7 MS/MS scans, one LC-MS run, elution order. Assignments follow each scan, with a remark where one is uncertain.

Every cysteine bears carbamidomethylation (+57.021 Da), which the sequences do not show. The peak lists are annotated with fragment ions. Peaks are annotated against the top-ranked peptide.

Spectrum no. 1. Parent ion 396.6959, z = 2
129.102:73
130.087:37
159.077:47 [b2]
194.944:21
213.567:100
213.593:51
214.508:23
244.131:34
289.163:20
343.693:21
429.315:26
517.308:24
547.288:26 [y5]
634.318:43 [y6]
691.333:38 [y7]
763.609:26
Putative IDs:
1. TGSTSSPR (prob. 0.85)
2. none of these (prob. 0.15)
Order taken from the database: T4-R8

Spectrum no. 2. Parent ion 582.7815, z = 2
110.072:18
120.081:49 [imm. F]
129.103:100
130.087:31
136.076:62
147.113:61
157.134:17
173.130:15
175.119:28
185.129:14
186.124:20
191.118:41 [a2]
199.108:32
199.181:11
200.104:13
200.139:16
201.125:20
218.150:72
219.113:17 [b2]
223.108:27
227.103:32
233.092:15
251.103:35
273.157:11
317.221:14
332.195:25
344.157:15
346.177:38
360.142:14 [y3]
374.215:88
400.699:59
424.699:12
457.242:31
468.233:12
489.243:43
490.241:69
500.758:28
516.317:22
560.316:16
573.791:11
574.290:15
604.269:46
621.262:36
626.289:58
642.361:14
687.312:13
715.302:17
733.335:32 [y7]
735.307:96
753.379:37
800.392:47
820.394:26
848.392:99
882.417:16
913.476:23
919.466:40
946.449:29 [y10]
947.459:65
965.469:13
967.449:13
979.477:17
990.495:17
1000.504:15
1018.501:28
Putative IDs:
1. AFGGVTSGKPED (prob. 0.35)
2. YSLDPENPTK selected as M+1 (prob. 0.05)
3. none of these (prob. 0.60)

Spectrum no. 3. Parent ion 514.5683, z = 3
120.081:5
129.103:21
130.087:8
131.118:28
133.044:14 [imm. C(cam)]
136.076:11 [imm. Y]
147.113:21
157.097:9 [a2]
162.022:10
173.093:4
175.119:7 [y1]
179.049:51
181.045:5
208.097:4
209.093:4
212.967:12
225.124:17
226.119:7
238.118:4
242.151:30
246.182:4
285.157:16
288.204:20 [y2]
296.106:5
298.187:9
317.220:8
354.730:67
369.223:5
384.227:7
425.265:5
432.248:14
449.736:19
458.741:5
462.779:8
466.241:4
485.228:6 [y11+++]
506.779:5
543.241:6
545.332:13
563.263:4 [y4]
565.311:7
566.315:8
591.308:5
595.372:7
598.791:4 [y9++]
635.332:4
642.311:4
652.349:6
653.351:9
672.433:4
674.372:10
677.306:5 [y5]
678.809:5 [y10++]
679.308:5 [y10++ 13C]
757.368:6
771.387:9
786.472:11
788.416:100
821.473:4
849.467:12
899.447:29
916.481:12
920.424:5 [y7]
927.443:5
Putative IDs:
1. SPCYIDKNCDIR selected as M+1 (prob. 0.90)
Order taken from the database: Y4-I5, D6-K7, C9-D10

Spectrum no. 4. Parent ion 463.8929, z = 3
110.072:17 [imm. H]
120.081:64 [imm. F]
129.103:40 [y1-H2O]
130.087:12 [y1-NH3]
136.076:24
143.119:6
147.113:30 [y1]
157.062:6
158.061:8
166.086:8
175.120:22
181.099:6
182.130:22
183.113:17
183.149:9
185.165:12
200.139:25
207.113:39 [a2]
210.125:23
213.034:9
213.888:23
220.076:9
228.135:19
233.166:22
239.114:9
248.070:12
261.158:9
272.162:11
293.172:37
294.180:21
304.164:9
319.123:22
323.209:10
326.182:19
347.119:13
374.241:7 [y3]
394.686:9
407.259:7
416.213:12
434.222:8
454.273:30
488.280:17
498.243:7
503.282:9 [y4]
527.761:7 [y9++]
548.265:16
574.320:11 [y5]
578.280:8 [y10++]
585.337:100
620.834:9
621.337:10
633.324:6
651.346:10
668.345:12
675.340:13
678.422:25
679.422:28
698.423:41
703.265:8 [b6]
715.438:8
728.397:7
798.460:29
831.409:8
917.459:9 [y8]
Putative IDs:
1. SFTHDDLAENLK (prob. 0.98)
Order taken from the database: S1-F2, N10-L11

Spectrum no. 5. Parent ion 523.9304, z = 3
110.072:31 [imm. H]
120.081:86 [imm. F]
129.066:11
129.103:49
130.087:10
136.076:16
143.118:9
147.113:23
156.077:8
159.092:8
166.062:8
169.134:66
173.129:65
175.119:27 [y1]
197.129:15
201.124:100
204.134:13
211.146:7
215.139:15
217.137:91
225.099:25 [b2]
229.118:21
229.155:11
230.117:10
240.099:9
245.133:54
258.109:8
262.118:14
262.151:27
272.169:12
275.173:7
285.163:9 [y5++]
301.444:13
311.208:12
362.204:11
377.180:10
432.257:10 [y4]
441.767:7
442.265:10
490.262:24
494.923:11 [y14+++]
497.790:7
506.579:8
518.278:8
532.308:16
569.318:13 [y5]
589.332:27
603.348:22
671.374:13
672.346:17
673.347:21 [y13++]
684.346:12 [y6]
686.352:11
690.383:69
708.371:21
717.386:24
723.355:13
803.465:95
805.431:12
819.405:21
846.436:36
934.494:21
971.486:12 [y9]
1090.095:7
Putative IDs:
1. SHGGFLSSLDHASVR (prob. 0.85)
2. none of these (prob. 0.15)
Order taken from the database: G3-L6, S7-L9, A12-V14

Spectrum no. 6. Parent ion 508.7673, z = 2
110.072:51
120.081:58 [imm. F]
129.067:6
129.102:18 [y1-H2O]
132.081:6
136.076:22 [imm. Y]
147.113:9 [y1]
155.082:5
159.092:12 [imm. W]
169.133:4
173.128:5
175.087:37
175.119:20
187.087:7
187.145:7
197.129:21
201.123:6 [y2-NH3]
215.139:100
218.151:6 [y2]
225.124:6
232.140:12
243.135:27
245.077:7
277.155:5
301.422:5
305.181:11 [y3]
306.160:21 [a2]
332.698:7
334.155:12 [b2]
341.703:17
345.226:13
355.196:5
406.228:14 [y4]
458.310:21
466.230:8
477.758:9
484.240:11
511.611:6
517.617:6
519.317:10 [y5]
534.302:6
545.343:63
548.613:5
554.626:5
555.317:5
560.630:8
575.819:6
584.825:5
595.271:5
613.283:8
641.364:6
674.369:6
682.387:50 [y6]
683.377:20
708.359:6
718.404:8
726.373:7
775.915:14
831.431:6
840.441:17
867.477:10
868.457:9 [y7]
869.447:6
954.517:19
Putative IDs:
1. FWYLTSAK selected as M+1 (prob. 0.99)
Order taken from the database: none

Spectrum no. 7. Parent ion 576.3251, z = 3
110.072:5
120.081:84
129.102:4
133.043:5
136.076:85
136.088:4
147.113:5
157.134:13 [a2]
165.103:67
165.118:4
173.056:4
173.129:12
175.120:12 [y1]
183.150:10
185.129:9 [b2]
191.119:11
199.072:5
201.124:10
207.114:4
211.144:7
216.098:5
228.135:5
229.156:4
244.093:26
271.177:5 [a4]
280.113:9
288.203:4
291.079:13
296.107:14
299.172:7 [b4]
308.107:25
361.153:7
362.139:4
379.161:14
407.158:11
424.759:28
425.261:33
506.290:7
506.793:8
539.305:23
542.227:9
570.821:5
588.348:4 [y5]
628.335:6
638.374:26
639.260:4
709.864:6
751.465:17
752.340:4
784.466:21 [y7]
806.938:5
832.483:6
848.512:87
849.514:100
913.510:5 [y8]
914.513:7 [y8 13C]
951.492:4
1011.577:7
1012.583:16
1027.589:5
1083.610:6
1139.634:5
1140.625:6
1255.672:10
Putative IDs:
1. IAGGLASELEPVVDKAR selected as M+2 (prob. 0.70)
2. none of these (prob. 0.30)

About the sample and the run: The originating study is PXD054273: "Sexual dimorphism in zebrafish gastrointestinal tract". Sample species: Danio rerio. Label-free proteomics of the zebrafish gastrointestinal tract to identify proteins underlying sexual dimorphism in digestion, absorption and drug metabolism. Conditions of this sample: material: gastrointestinal tract. Enzyme used for proteolysis: trypsin. Acquisition details: instrument Q Exactive HF, fragmentation HCD.